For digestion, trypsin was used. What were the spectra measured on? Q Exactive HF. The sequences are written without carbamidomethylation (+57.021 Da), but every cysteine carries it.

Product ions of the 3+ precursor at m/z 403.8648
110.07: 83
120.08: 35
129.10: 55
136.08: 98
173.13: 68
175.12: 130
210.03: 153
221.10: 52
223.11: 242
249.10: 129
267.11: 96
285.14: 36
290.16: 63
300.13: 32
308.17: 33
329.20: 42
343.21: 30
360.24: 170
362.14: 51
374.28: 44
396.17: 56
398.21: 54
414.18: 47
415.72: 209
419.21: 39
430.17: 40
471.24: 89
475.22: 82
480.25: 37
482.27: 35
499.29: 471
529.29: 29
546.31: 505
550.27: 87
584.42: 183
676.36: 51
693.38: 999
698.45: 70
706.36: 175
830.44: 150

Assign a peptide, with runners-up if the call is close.
SYEHFWGKR
Assignment confidence: firm

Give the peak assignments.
[(110.07, "imm. H"), (120.08, "imm. F"), (136.08, "imm. Y"), (175.12, "y1"), (223.11, "a2"), (249.10, "internal EH-18"), (267.11, "internal EH"), (285.14, "internal HF"), (343.21, "y3-17"), (360.24, "y3"), (396.17, "internal EHF-18"), (414.18, "internal EHF"), (415.72, "y6^2+"), (430.17, "internal YEH"), (471.24, "y7-18^2+"), (480.25, "y7^2+"), (529.29, "y4-17"), (546.31, "y4"), (676.36, "y5-17"), (693.38, "y5"), (830.44, "y6")]

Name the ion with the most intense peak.
Identity of m/z 693.38: y5 - the last 5 residues (FWGKR), charge 1+.

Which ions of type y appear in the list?
y1, y3, y4, y5, y6 and y7.

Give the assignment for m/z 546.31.
Identity of m/z 546.31: y4 - the last 4 residues (WGKR), charge 1+.